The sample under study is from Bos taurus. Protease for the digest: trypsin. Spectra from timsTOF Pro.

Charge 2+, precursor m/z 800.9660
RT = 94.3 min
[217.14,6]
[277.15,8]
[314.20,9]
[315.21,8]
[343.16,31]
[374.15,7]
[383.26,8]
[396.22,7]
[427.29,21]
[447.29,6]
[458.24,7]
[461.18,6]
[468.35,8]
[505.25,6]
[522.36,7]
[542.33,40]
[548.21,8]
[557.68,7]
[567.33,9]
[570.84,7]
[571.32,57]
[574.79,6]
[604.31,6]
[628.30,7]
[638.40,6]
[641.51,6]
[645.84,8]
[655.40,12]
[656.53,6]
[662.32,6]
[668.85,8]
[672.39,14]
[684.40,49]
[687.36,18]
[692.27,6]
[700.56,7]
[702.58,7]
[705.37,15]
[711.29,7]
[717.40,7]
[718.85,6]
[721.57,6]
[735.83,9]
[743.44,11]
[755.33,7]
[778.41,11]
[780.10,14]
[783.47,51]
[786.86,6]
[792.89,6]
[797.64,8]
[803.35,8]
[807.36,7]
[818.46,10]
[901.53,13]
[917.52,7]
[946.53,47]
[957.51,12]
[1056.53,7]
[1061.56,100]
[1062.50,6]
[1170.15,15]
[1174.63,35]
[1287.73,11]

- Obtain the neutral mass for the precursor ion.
  1599.917 Da, which is the difference m/z − 1.00728 multiplied by 2.

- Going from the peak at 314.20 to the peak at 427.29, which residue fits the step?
  A difference of 113.09 is observed; it matches leucine or isoleucine (L/I), residue mass 113.08.

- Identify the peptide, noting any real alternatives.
  1. LTVLLDYVLPEVAR (confident)

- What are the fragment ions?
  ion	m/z
b3	314.20
b4	427.29
b5-H2O	522.36
y5	571.32
b6	655.40
y6	684.40
y7	783.47
b7	818.46
b8	917.52
y8	946.53
y9	1061.56
y10	1174.63
y11	1287.73